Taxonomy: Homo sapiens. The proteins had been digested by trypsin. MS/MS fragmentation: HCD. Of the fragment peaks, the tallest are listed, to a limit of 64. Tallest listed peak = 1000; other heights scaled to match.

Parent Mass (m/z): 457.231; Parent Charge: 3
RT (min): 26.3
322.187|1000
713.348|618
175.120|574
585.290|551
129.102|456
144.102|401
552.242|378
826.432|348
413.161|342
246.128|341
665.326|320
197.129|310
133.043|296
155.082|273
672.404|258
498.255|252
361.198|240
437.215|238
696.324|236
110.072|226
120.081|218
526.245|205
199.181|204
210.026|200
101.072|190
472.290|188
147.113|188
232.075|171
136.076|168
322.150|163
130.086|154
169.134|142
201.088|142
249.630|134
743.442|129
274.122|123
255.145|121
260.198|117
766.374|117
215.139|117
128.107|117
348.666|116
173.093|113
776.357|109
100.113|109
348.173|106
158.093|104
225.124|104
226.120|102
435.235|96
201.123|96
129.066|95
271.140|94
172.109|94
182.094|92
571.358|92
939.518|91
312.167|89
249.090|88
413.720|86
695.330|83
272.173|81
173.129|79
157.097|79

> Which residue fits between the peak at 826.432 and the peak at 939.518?
A gap of 113.086 fits leucine or isoleucine (L/I), residue mass 113.084.

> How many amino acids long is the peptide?
It contains 11 residues.

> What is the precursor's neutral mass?
Mass (neutral) 1368.671 Da, computed as (m/z − 1.00728) × 3.

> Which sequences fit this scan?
{"QAAC[Carbamidomethyl]IIQSHWR": "confident"}

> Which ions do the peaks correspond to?
101.07 → a1
110.07 → imm H
133.04 → imm C(cam)
158.09 → y1-NH3
172.11 → a2
175.12 → y1
182.09 → b2-H2O
249.63 → y3^2
271.14 → b3
348.17 → y5-H2O^2
348.67 → y5-NH3^2
361.20 → y2
413.16 → b4-H2O
413.72 → y6^2
498.26 → y3
526.25 → b5-H2O
585.29 → y4
695.33 → y5-H2O
696.32 → y5-NH3
713.35 → y5
826.43 → y6
939.52 → y7